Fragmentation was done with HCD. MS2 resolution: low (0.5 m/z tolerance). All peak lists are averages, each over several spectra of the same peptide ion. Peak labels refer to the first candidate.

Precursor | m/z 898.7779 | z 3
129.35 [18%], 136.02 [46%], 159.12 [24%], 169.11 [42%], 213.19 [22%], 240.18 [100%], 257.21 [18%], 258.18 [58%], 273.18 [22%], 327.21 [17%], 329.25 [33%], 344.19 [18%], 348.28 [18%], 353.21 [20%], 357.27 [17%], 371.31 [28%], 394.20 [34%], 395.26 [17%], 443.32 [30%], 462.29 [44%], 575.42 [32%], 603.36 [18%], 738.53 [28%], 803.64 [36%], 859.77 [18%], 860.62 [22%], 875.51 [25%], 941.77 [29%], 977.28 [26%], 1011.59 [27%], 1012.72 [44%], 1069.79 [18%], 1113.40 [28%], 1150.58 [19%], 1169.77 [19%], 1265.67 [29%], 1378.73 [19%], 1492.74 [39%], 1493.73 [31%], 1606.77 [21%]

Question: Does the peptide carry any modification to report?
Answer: Yes, the peptide bears carbamidomethylation on C16.

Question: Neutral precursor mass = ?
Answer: By the relation M = (m/z − 1.00728) × 3, M is 2693.312 Da.

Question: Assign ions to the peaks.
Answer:
y3 +NSK	348.28
y4 +N	462.29
y5 +I	575.42
y6 +Y	738.53
y7 +H	875.51
y9 +C[Carbamidomethyl]D	1150.58
y10 +D	1265.67
y11 +L	1378.73
y12 +N	1492.74
y13(2+) +L	803.64
y15(2+) +YL	941.77
y16(2+) +A	977.28
y17(2+) +A	1012.72
y18(2+) +N	1069.79
y19(2+) +S	1113.40
y20(2+) +L	1169.77
b3 +VSA	258.18
b4 +V	357.27
b2-H2O	169.11
b3-H2O	240.18
a2	159.12
a4	329.25
y14(2+) or y23-H2O(3+)	859.77
immonium Y	136.02
y12 iso1	1493.73

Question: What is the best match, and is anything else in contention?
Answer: VSAVLSNAAYLLNLDC[Carbamidomethyl]DHYINNSK (near certain)